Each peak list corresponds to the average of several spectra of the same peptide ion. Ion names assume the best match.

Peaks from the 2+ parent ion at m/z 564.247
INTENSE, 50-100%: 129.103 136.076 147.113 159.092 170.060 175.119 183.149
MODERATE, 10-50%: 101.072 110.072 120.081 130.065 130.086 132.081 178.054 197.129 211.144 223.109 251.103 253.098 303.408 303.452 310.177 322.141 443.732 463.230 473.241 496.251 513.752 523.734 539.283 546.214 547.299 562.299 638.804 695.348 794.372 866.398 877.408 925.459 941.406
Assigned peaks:
* 147.113 = y1 +K
* 310.177 = y2 +Y
* 473.241 = y3 +Y
* 794.372 = y6 +TGY
* 941.406 = y7 +M(ox)
* 129.103 = y1-H2O
* 130.086 = y1-NH3
* 877.408 = y7-CH4SO
* 322.141 = int TGY
* 136.076 = imm Y
* 159.092 = imm W
Suggested sequence: WM(ox)TGYYYK [0.99]
Elemental formula: C55H70N10O14S
Monoisotopic mass: 1126.4794 Da

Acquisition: The origin of the sample is Escherichia coli. Fragmentation = HCD.